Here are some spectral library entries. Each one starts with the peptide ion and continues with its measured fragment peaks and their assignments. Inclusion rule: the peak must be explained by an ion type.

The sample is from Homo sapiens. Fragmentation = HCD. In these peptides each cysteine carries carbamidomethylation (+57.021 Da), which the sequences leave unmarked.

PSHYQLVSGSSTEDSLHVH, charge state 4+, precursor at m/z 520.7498
<pre>
[110.072, 23] = imm. H
[136.076, 15] = imm. Y
[145.061, 15] = int SG
[156.077, 44] = y1+
[173.129, 39] = int SL-CO
[187.108, 8] = int VS
[201.124, 12] = int SL
[214.082, 9] = int SGS-H2O
[232.093, 12] = int SGS
[237.135, 12] = y2-H2O+
[255.146, 25] = y2+
[307.141, 11] = b5++
[322.151, 8] = b3+
[363.684, 15] = b6++
[392.205, 33] = y3+
[485.216, 9] = b4+
[505.289, 13] = y4+
[592.323, 31] = y5+
[613.275, 64] = b5+
[698.367, 9] = a6+
[707.349, 49] = y6+
[726.359, 100] = b6+
[825.425, 16] = b7+
[836.391, 28] = y7+
[937.440, 20] = y8+
[1024.470, 10] = y9+
</pre>
Assignment confidence: 99%

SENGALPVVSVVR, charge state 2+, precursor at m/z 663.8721
<pre>
[172.072, 2] = int NG
[175.119, 2] = y1+
[189.087, 4] = a2+
[217.082, 8] = b2+
[243.110, 11] = int NGA
[331.126, 3] = b3+
[356.194, 6] = int NGAL
[370.136, 2] = b4-H2O+
[373.257, 2] = y3+
[378.244, 4] = y7++
[388.146, 3] = b4+
[431.190, 3] = a5+
[434.787, 1] = y8++
[441.174, 9] = b5-H2O+
[442.159, 7] = b5-NH3+
[459.184, 9] = b5+
[460.289, 6] = y4+
[544.273, 3] = a6+
[554.258, 10] = b6-H2O+
[555.244, 9] = b6-NH3+
[555.833, 1] = y11++
[559.358, 3] = y5+
[572.269, 9] = b6+
[654.870, 4] = p-H2O++
[658.427, 1] = y6+
[755.479, 100] = y7+
[868.564, 23] = y8+
[939.602, 5] = y9+
[996.619, 8] = y10+
[1110.669, 6] = y11+
</pre>
Assignment confidence: 99%

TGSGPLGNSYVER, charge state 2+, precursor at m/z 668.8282
<pre>
[155.081, 7] = int GP
[159.076, 8] = b2+
[175.119, 12] = y1+
[285.119, 8] = b4-H2O+
[304.162, 8] = y2+
[517.767, 29] = y9++
[546.277, 17] = y10++
[566.292, 9] = y4+
[653.326, 19] = y5+
[659.824, 13] = p-H2O++
[767.366, 23] = y6+
[824.389, 100] = y7+
[919.457, 7] = y8-H2O+
[937.473, 22] = y8+
[1034.524, 37] = y9+
[1091.544, 18] = y10+
</pre>
Assignment confidence: 99%